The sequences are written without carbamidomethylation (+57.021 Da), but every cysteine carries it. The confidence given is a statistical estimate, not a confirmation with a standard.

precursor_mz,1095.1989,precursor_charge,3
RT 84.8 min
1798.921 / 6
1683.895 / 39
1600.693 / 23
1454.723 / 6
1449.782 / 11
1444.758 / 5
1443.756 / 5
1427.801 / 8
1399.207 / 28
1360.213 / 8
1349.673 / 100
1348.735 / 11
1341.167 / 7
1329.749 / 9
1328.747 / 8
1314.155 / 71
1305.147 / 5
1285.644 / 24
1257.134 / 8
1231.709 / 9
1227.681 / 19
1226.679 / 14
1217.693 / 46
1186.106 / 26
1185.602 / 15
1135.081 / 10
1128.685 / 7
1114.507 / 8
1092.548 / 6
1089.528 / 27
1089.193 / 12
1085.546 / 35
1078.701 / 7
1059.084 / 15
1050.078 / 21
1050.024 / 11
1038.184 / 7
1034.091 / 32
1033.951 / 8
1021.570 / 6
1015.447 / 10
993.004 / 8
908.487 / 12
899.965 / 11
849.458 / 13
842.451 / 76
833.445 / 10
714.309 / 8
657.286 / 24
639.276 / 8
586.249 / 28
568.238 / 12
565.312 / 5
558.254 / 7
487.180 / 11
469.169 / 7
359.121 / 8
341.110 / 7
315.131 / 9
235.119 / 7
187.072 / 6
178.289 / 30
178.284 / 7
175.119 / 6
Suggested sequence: GDGEQVAGGE[Methyl]TVANWDPHTMPVITE[Methyl]VSGFVR
Match confidence: 0.90
Modifications: methylation on E10 and methylation on E25 | Precursor mass error: +4.1 ppm | Protein's organism: Escherichia coli | Precursor neutral mass: 3282.575 Da
Annotated peaks: 175.119 y1; 187.072 GE internal; 235.119 PH internal; 315.131 GEQ internal; 341.110 b4-H2O; 359.121 b4; 469.169 b5-H2O; 487.180 b5; 558.254 a6; 565.312 y5; 568.238 b6-H2O; 586.249 b6; 639.276 b7-H2O; 657.286 b7; 714.309 b8; 833.445 y15-H2O 2+; 842.451 y15 2+; 899.965 y16 2+; 908.487 y8; 993.004 y17 2+; 1021.570 y9; 1033.951 b20 2+; 1050.024 y18 2+; 1085.546 y19 2+; 1089.193 precursor-H2O 3+; 1089.528 precursor-NH3 3+; 1114.507 b12; 1135.081 y20 2+; 1185.602 y21 2+; 1186.106 y21 2+ M+1; 1217.693 y11; 1257.134 y22 2+; 1285.644 y23 2+; 1305.147 y24-H2O 2+; 1314.155 y24 2+; 1341.167 y25-NH3 2+; 1348.735 y12; 1349.673 y25 2+; 1399.207 y26 2+; 1449.782 y13; 1454.723 y27-NH3 2+; 1600.693 b16; 1683.895 y15; 1798.921 y16

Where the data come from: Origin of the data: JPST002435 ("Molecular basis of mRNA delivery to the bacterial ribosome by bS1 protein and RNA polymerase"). Source organism: Escherichia coli. Recorded for this sample: fraction: peptide SEC fraction 7. Proteins were proteolysed with trypsin. Instrument and fragmentation method: Orbitrap Fusion Lumos, HCD.